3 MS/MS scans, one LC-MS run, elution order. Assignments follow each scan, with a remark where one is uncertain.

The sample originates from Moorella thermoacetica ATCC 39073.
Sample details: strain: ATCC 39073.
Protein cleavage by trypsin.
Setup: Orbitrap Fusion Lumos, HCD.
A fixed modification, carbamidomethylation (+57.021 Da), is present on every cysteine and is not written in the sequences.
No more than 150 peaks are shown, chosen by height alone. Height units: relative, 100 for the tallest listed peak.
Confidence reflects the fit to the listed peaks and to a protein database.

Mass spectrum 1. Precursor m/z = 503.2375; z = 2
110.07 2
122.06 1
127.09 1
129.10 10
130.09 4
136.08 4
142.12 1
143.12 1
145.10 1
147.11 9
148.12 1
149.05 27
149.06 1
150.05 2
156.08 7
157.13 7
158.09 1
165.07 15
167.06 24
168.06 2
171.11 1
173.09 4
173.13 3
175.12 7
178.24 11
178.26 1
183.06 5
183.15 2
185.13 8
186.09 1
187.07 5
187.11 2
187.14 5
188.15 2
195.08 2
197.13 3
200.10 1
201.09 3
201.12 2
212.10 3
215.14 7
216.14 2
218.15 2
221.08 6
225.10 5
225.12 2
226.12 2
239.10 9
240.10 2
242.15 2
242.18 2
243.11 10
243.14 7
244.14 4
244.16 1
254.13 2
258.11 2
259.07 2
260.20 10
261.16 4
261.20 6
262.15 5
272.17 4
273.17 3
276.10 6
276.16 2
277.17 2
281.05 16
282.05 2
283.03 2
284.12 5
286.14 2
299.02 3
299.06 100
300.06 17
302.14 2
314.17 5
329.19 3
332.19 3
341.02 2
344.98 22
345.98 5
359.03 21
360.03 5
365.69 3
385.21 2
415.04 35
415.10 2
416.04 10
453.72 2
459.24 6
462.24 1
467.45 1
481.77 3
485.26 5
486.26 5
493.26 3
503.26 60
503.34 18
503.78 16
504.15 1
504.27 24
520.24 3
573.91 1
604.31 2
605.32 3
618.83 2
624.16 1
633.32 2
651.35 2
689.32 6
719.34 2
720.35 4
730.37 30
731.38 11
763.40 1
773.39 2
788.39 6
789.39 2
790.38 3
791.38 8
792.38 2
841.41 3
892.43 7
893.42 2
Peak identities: 158.09 = y1-NH3 | 175.12 = y1 | 212.10 = b2-CH4SO | 259.07 = b2-NH3 | 262.15 = y2 | 276.10 = b2 | 365.69 = y6++ | 520.24 = y4 | 633.32 = y5 | 730.37 = y6 | 731.38 = y6 isotope | 841.41 = y7-NH3
Possible peptides:
- M(+15.99)QPLEESR: fairly high

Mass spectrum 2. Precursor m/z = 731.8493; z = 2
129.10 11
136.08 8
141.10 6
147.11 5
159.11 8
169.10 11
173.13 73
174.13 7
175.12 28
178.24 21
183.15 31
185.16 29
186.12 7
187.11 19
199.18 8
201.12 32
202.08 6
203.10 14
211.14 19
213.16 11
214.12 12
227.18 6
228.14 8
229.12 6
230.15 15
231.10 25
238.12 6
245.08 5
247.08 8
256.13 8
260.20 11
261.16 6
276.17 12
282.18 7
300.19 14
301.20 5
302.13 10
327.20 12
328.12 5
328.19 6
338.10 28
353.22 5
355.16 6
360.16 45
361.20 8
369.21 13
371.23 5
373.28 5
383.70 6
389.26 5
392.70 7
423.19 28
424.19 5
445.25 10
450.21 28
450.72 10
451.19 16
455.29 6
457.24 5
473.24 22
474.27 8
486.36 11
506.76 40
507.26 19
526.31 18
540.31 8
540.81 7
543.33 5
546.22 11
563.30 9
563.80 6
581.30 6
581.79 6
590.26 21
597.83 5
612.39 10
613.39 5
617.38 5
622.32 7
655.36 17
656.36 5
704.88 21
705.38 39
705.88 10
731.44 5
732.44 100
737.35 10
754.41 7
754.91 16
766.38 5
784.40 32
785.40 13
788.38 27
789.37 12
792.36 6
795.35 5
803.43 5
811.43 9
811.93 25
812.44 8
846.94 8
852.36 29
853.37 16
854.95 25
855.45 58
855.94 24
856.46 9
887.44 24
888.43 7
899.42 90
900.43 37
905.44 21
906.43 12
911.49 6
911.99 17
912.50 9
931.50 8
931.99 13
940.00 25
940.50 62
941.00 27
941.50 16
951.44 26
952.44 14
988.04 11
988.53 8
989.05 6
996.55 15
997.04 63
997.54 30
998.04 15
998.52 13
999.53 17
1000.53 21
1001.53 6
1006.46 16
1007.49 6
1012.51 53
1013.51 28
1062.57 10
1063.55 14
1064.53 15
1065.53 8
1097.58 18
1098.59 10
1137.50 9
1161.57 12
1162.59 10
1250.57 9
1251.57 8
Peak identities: 175.12 = y1 | 203.10 = a2 | 231.10 = b2 | 302.13 = b3 | 361.20 = y2 | 581.30 = y10++ | 795.35 = y6 | 852.36 = y7 | 853.37 = y7 isotope | 887.44 = y8-CH4SO | 888.43 = y8-CH4SO isotope | 951.44 = y8 | 952.44 = y8 isotope | 1064.53 = y9 | 1097.58 = y10-CH4SO | 1098.59 = y10-CH4SO isotope | 1161.57 = y10 | 1162.59 = y10 isotope
Possible peptides:
- TEAPIVGTGM(+15.99)EWR: fairly high

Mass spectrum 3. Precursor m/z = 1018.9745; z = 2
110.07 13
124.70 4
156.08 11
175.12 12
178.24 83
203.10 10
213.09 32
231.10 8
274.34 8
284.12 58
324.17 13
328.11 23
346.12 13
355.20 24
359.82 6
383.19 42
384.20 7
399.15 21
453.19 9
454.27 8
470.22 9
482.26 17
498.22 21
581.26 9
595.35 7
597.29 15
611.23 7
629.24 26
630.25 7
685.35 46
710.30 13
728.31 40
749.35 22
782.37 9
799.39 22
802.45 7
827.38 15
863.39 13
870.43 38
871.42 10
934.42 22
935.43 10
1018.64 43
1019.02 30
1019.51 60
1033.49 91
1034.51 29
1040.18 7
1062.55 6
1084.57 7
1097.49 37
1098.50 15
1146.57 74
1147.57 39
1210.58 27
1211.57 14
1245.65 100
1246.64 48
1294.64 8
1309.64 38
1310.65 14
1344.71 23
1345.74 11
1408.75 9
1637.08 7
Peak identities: 175.12 = y1 | 203.10 = a2 | 213.09 = b2-H2O | 231.10 = b2 | 284.12 = internal-PDA | 328.11 = b3-H2O | 346.12 = b3 | 383.19 = internal-PDAV | 384.20 = internal-PDAV isotope | 399.15 = internal-DPDA | 453.19 = y3 | 482.26 = internal-PDAVV | 581.26 = y4 | 595.35 = internal-PDAVVI | 611.23 = b6-H2O | 629.24 = b6 | 630.25 = b6 isotope | 685.35 = y6-CH4SO | 710.30 = b7-H2O | 728.31 = b7 | 749.35 = y6 | 799.39 = y7-CH4SO | 827.38 = b8 | 863.39 = y7 | 870.43 = y8-CH4SO | 934.42 = y8 | 935.43 = y8 isotope | 1033.49 = y9-CH4SO | 1097.49 = y9 | 1098.50 = y9 isotope | 1146.57 = y10-CH4SO | 1147.57 = y10-CH4SO isotope | 1210.58 = y10 | 1245.65 = y11-CH4SO | 1246.64 = y11-CH4SO isotope | 1309.64 = y11 | 1344.71 = y12-CH4SO
Possible peptides:
- TEDPDAVVIYANPAQMM(+15.99)R: low
- TEDPDAVVIYANPAQM(+15.99)MR: low